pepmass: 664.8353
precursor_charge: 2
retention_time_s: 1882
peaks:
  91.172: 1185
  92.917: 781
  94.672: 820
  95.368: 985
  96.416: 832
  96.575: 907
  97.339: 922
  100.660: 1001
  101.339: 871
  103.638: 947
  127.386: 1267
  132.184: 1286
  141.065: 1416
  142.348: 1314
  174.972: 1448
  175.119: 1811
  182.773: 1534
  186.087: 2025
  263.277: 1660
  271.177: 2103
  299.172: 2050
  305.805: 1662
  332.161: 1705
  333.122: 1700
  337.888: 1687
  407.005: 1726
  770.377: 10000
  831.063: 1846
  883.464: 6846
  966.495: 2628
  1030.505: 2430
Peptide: GGALM(ox)ITIDEHR
Confidence: 0.90
Chemical formula: C55H93N17O19S
Calculated mass: 1327.6554 Da
Error: +0.5 ppm
Intensity explained: 50%
Bond coverage: 5 of 11
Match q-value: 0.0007
Peak labels: y_6 770.377; y_7 883.464; y_8-CH4SO 966.495; y_8 1030.505; a_4 271.177; b_4 299.172; b_3 186.087; y_1 175.119

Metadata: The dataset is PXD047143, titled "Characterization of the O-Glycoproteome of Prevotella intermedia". Sampled organism(s): Prevotella intermedia ATCC 25611 = DSM 20706. Recorded for this sample: strain: ATCC 25611. Cleavage enzyme: trypsin. Measured on Orbitrap Fusion Lumos.